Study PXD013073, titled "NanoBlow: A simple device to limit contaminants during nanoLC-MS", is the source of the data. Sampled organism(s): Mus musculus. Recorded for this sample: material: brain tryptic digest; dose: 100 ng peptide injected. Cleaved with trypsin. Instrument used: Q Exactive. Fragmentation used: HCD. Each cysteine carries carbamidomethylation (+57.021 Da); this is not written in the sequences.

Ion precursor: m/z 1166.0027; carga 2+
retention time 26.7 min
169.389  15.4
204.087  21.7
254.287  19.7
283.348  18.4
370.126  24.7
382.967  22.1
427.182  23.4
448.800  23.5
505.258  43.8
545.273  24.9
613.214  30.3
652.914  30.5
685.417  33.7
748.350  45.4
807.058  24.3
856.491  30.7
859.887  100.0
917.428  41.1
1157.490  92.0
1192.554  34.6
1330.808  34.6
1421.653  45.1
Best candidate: (pyro)-QEEENPAEETGEEKQDTQEK - high, 90%
Elemental formula: C93H143N25O45
Calculated monoisotopic mass: 2329.9670 Da
Matched intensity: 52%
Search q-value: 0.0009
Assignments: 370.126 [b3], 427.182 [internal PAEE], 505.258 [y4], 613.214 [b5], 748.350 [y6], 859.887 [y15 2+], 1157.490 [prec-NH3 2+], 1421.653 [y12]